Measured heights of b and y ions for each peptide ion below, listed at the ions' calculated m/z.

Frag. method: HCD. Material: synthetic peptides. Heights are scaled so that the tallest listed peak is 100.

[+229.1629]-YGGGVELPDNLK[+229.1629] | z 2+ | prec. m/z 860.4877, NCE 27
376.28 51 y1
393.23 40 b1
450.26 14 b2
489.36 12 y2
507.28 10 b3
564.30 13 b4
603.40 100 y3
663.37 29 b5
664.37 7 y11 2+
718.43 4 y4
792.41 61 b6
815.48 95 y5
905.49 70 b7
928.57 29 y6
1057.61 15 y7
1117.57 44 b9
1156.68 3 y8
1213.70 4 y9
1231.62 6 b10
1270.72 4 y10
1327.74 12 y11
1344.70 6 b11

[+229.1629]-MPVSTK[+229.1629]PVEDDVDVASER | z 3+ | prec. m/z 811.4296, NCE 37
175.12 47 y1
304.16 5 y2
361.21 100 b1
391.19 6 y3
458.26 6 b2
462.23 10 y4
551.84 48 b6 2+
557.33 12 b3
561.30 95 y5
600.36 3 b7 2+
644.36 8 b4
649.90 9 b8 2+
676.33 8 y6
745.41 6 b5
771.93 17 b10 2+
775.39 38 y7
829.45 27 b11 2+
844.44 8 y13 2+
878.98 4 b12 2+
890.42 31 y8
894.96 5 y14 2+
936.49 46 b13 2+
938.48 16 y15 2+
986.03 5 b14 2+
988.01 5 y16 2+
1005.45 12 y9
1021.55 5 b15 2+
1036.54 61 y17 2+
1065.06 1 b16 2+
1129.58 6 b17 2+
1134.49 11 y10
1233.56 4 y11
1330.61 46 y12
1875.95 1 y15

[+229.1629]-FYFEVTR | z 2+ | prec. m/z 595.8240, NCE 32
175.12 62 y1
276.17 4 y2
375.24 28 y3
377.24 21 b1
504.28 5 y4
540.30 22 b2
651.35 10 y5
687.37 25 b3
814.41 33 y6
816.41 100 b4
915.48 41 b5
1016.53 24 b6

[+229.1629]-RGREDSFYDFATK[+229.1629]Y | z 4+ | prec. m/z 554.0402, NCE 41
182.08 13 y1
281.83 11 b5 3+
300.20 6 b3 2+
310.84 4 b6 3+
356.22 1 y4 2+
359.86 4 b7 3+
364.72 4 b4 2+
414.21 8 b8 3+
422.24 34 b5 2+
452.56 51 b9 3+
465.75 6 b6 2+
501.58 2 b10 3+
620.82 10 b8 2+
640.39 31 y3
642.33 10 y8 2+
678.33 100 b9 2+
711.42 7 y4
743.36 3 y10 2+
751.86 8 b10 2+
787.38 2 b11 2+

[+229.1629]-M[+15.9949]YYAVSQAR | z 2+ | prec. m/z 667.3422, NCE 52
175.12 100 y1
246.16 18 y2
374.21 20 y3
377.21 13 b1
461.25 11 y4
540.27 8 b2
560.32 5 y5
631.35 7 y6
703.33 5 b3
774.37 3 b4
794.42 4 y7
957.48 4 y8

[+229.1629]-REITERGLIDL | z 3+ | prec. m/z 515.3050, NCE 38
132.10 8 y1
193.64 4 b1 2+
247.13 8 y2
258.16 5 b2 2+
314.70 1 b3 2+
365.23 1 b4 2+
429.75 2 b5 2+
507.80 2 b6 2+
515.30 100 y9 2+
536.31 2 b7 2+
592.85 6 b8 2+
649.39 3 b9 2+
706.91 7 b10 2+
815.46 1 y7
916.51 2 y8
1029.59 1 y9

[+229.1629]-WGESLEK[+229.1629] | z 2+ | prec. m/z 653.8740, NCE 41
376.28 100 y1
416.25 51 b1
473.27 26 b2
505.32 49 y2
602.31 59 b3
618.40 24 y3
689.35 51 b4
705.43 37 y4
802.43 19 b5
834.48 8 y5
891.50 46 y6
931.47 21 b6

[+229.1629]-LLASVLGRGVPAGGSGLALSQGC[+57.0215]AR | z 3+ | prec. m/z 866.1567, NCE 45
175.12 78 y1
246.16 9 y2
343.25 100 b1
456.34 55 b2
463.21 6 y4
520.34 11 b8 2+
527.38 34 b3
548.86 8 b9 2+
598.39 12 b10 2+
614.41 58 b4
678.30 19 y6
713.48 40 b5
791.38 11 y7
811.48 31 b16 2+
826.56 12 b6
862.42 13 y8
868.03 12 b17 2+
883.58 13 b7
903.54 14 b18 2+
1032.53 13 y10
1127.61 8 y24 2+
1176.58 9 y12
1233.60 16 y13
1304.64 19 y14
1401.69 40 y15
1557.78 9 y17

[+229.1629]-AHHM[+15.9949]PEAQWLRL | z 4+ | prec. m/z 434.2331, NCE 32
132.10 2 y1
241.46 5 b4 3+
288.17 46 b3 2+
288.20 38 y2
294.19 2 y4 2+
301.21 5 b1
316.82 17 b6 3+
340.50 4 b7 3+
361.68 100 b4 2+
401.29 68 y3
410.21 4 b5 2+
438.27 35 b2
474.73 55 b6 2+
510.25 28 b7 2+
574.28 8 b8 2+
575.33 23 b3
587.37 72 y4
722.36 24 b4
786.46 2 y6

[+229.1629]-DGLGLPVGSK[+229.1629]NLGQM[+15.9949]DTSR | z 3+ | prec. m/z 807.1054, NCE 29
175.12 28 y1
262.15 11 y2
345.20 40 b1
363.20 96 y3
402.22 14 b2
478.23 10 y4
515.30 27 b3
572.32 48 b4
625.26 1 y5
685.41 100 b5
691.92 16 b10 2+
697.87 2 y10 2+
741.38 3 y11 2+
748.95 29 b11 2+
769.89 8 y12 2+
782.46 4 b6
805.49 26 b12 2+
810.34 8 y7
834.00 15 b13 2+
867.95 27 y14 2+
881.53 16 b7
898.03 18 b14 2+
923.43 4 y8
924.50 3 y15 2+
938.55 5 b8
953.01 11 y16 2+
971.55 3 b15 2+
1025.58 4 b9
1029.06 23 b16 2+
1037.47 4 y9
1038.06 11 y18 2+
1079.58 4 b17 2+
1123.10 8 b18 2+
1538.78 2 y12

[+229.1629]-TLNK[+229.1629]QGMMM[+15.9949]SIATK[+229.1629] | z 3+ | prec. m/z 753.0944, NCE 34
331.22 33 b1
376.28 100 y1
444.30 29 b2
458.31 19 b4 2+
477.32 57 y2
522.33 33 b5 2+
548.36 86 y3
550.85 33 b6 2+
558.34 19 b3
616.37 62 b7 2+
661.44 29 y4
681.89 62 b8 2+
748.48 52 y5
755.40 19 b9 2+
798.92 24 b10 2+
855.46 14 b11 2+
890.98 10 b12 2+

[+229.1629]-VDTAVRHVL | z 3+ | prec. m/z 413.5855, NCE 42
132.10 12 y1
231.17 7 y2
329.24 38 b1
368.23 5 y3
436.26 76 b6 2+
444.27 100 b2
504.79 4 b7 2+
524.33 7 y4
545.31 35 b3
616.35 45 b4
623.40 7 y5
694.44 4 y6
715.42 20 b5
795.48 1 y7
871.52 4 b6
910.51 1 y8

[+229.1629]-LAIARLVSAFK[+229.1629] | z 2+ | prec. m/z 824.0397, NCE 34
343.25 57 b1
376.28 100 y1
414.29 44 b2
523.34 21 y2
527.38 15 b3
594.38 11 y3
598.41 7 b4
636.41 17 b10 2+
652.92 6 y10 2+
681.41 33 y4
754.51 18 b5
780.48 14 y5
867.60 6 b6
893.57 24 y6
966.67 13 b7
1053.70 8 b8
1124.74 8 b9
1271.80 10 b10
1304.83 14 y10